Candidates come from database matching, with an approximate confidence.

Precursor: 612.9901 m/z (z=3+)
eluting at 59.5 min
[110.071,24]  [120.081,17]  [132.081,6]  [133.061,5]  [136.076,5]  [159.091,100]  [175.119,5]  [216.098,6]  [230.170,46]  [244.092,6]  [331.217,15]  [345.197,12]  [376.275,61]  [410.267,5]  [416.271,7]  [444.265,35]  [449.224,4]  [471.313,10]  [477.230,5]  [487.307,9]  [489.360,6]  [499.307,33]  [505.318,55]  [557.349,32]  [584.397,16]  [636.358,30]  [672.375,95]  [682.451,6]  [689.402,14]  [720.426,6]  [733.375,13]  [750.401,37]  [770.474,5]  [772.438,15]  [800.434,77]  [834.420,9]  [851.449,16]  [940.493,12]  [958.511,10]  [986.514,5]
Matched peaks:
y1 +K[+229.1629]: 376.275
y2 +E: 505.318
y3 +M: 636.358
y4 +N: 750.401
y5 +T: 851.449
b1 +[+229.1629]-D: 345.197
b2 +V: 444.265
b3 +L: 557.349
b4 +D: 672.375
b5 +Q: 800.434
b6 +W: 986.514
y2-H2O: 487.307
y4-NH3: 733.375
y5-NH3: 834.420
a2: 416.271
a5: 772.438
internal TN: 216.098
internal DQ: 244.092
immonium W: 159.091
whole tag: 230.170
Hits:
* [+229.1629]-DVLDQWTNMEK[+229.1629] | secure, 99%
Mods: a TMT 6/10/11-plex tag on the N-terminus and a TMT 6/10/11-plex tag on K11; Chemical formula: C75[13C]8H131N17[15N]2O25S; Calculated monoisotopic mass: 1835.9493 Da; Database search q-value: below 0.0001; Organism: Mus musculus; Observed mass: 1835.948 Da

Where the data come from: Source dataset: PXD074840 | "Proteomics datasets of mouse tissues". Sample species: Mus musculus. Sample conditions: strain: C57BL/6N; sex: male and female mixed in TMT set. The protease used was trypsin. MS/MS on Orbitrap Exploris 240, fragmentation by HCD.